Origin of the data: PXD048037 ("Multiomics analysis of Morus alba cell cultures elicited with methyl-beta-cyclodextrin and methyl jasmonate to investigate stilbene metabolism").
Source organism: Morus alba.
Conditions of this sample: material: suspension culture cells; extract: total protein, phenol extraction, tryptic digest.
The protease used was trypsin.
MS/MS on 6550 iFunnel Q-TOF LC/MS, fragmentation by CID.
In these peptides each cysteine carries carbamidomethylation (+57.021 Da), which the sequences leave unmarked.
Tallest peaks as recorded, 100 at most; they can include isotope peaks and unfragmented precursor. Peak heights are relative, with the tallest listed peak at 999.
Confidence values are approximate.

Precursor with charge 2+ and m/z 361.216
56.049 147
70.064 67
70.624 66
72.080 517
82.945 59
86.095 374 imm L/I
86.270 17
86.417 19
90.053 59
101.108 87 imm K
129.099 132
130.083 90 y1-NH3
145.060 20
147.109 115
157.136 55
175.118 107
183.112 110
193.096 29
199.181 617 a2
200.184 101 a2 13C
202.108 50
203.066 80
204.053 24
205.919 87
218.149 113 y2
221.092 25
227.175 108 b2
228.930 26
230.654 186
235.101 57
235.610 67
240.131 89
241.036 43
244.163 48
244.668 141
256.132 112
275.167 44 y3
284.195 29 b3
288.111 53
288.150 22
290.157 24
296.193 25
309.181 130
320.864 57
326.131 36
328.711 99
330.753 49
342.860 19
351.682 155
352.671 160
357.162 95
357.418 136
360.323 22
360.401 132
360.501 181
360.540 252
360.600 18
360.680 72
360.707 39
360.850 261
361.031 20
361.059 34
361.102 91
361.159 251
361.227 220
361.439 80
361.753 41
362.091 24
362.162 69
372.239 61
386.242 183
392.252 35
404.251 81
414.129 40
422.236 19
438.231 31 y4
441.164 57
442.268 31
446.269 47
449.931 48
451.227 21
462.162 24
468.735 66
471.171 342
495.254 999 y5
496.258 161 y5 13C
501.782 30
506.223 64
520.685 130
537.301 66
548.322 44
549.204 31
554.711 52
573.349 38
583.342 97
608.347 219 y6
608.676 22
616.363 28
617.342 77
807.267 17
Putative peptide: LIGYGAK
Confidence in the match: 95%
Other contenders: none found
PTMs: none
Monoisotopic mass: 720.4170 Da
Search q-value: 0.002
Protein match: Phosphoglycerate kinase (L484_003013, W9QWX1)
Location: 52-58
Observed mass: 720.417 Da
Residues whose order the peaks leave open: A6-K7